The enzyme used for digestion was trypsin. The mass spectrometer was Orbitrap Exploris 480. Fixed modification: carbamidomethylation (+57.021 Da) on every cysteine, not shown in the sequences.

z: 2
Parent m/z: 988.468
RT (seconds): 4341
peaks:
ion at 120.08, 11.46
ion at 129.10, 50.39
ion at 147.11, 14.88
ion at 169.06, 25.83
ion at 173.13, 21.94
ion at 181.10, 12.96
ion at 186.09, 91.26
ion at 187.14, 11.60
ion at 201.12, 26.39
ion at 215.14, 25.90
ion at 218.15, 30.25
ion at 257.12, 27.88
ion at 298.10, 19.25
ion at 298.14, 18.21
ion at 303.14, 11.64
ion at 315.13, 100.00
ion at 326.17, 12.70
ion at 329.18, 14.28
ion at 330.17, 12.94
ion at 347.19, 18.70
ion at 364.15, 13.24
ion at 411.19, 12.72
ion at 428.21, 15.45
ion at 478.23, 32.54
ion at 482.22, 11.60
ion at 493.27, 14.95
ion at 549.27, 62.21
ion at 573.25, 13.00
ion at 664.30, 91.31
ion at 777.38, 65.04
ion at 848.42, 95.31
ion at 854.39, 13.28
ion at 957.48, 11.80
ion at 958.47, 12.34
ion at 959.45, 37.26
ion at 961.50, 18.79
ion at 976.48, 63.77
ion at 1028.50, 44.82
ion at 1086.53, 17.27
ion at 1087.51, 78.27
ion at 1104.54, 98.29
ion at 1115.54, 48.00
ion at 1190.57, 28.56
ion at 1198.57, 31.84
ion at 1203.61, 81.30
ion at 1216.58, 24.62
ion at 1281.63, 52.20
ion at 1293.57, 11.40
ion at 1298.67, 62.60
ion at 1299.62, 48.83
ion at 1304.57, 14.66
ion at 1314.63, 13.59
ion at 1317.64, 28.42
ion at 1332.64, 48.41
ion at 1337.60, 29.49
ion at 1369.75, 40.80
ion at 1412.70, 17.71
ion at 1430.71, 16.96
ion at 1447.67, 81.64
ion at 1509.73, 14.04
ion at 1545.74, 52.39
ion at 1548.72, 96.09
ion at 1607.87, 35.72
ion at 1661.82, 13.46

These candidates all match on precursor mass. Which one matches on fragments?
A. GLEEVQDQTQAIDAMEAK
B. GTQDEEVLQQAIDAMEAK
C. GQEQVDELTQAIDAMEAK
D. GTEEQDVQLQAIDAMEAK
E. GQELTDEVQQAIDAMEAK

Option E, GQELTDEVQQAIDAMEAK. Matched b and y ions: 9 for A, 10 for B, 12 for C, 9 for D and 18 for E.

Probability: 0.99
Peak labels:
- y1, 147.11
- y2, 218.15
- y3, 347.19
- y4, 478.23
- y5, 549.27
- y6, 664.30
- y7, 777.38
- y8, 848.42
- y9, 976.48
- y10, 1104.54
- y11, 1203.61
- y12, 1332.64
- y13, 1447.67
- y14, 1548.72
- y15, 1661.82
- b2, 186.09
- b3, 315.13
- b4, 428.21
- y1-H2O, 129.10
- y2-NH3, 201.12
- y3-H2O, 329.18
- y3-NH3, 330.17
- y9-H2O, 958.47
- y9-NH3, 959.45
- y10-H2O, 1086.53
- y10-NH3, 1087.51
- y12-H2O, 1314.63
- b2-NH3, 169.06
- b3-NH3, 298.10
- b4-NH3, 411.19
- b8-H2O, 854.39
- int. LT-CO, 187.14
- int. LT, 215.14
- int. QQ, 257.12